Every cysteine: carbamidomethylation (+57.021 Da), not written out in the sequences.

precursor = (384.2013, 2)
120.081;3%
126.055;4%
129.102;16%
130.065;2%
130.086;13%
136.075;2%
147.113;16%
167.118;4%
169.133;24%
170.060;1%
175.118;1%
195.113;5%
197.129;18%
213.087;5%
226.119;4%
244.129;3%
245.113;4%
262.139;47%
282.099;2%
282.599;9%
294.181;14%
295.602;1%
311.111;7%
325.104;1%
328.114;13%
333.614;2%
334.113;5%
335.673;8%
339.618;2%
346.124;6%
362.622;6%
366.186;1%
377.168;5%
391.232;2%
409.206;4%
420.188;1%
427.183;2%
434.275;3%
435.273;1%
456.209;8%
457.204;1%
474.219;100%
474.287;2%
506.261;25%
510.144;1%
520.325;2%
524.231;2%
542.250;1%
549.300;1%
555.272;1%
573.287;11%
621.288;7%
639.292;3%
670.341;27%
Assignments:
- 147.11: y1
- 262.14: y2
- 377.17: y3
- 474.22: y4
- 573.29: y5
- 670.34: y6
- 335.67: y6++
- 195.11: b2
- 294.18: b3
- 391.23: b4
- 506.26: b5
- 621.29: b6
- 129.10: y1-H2O
- 130.09: y1-NH3
- 244.13: y2-H2O
- 245.11: y2-NH3
- 456.21: y4-H2O
- 555.27: y5-H2O
- 167.12: a2
- 169.13: internal PV-CO
- 197.13: internal PV
- 213.09: internal PD
- 328.11: internal PDD
- 409.21: internal PVPD
- 427.18: internal VPDD
- 524.23: internal PVPDD
Peptide call: PPVPDDK, 99%
Chemical formula: C34H54N8O12
Error: +2.5 ppm
Intensity explained: 83%
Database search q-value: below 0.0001
Protein: Thrombospondin-1 (THBS1, P07996)
Organism: Homo sapiens
Measured neutral mass: 766.388 Da
Specificity: one end was not made by the enzyme
Order taken from the database: none

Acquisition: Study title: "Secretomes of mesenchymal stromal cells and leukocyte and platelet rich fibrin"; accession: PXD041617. The material is from Homo sapiens. Experimental condition: material: L-PRF conditioned medium; extract: conditioned medium, 3 kDa ultrafiltration. The digestion used trypsin. Acquisition: HCD on LTQ Orbitrap Elite.